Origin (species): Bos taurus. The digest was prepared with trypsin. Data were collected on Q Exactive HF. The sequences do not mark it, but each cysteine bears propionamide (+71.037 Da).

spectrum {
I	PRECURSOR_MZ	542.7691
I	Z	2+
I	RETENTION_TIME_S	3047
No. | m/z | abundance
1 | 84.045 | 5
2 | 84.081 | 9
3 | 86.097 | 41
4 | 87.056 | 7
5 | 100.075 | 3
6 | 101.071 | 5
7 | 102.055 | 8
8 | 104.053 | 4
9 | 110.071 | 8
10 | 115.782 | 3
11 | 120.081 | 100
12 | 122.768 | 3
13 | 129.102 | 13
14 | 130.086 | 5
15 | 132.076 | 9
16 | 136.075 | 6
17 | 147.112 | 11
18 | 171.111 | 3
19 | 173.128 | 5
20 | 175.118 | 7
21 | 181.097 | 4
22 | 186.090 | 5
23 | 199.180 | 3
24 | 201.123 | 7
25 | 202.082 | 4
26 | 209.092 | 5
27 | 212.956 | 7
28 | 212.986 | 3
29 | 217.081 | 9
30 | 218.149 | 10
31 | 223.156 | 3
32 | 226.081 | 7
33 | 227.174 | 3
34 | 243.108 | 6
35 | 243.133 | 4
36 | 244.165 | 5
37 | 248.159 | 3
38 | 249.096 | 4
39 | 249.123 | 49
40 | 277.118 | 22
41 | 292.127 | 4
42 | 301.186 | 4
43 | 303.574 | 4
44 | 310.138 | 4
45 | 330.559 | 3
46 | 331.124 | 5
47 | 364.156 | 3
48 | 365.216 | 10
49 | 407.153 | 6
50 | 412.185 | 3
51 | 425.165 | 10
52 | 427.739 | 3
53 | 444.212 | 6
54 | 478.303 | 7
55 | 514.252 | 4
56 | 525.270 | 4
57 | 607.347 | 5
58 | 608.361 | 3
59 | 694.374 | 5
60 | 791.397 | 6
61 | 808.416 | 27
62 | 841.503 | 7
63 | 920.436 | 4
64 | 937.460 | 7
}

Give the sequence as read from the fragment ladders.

At charge 2+, a precursor m/z of 542.7691 gives a neutral mass of 1083.524 Da.

y ions: C-terminus first, starting mass water plus a proton (19.018):
y1 147.112: +128.094 = K
y2 218.149: +71.037 = A
y3 365.216: +147.067 = F
y4 478.303: +113.087 = L/I
y5 607.347: +129.044 = E
y6 694.374: +87.027 = S
y7 808.416: +114.042 = N
y8 937.460: +129.044 = E
How far from the last y ion to MH+? 147.07 = F

Peptide: FENSELFAK | calculated mass: 1083.524 Da. The ladders do not distinguish L from I.

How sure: 99%
Ions assigned: imm(F) = 120.081; a2 = 249.123; imm(L/I) = 86.097; y7 = 808.416; b2 = 277.118; y1-H2O = 129.102; y1 = 147.112; y2 = 218.149; y3 = 365.216; imm(K-NH3) = 84.081; internal SE = 217.081; imm(E) = 102.055; y2-NH3 = 201.123; y8 = 937.460; imm(N) = 87.056; y4 = 478.303; y7-NH3 = 791.397; internal ENS = 331.124; y1-NH3 = 130.086; y6 = 694.374; imm(E-H2O) = 84.045; y5 = 607.347; y8-NH3 = 920.436; internal NS = 202.082; internal EL = 243.133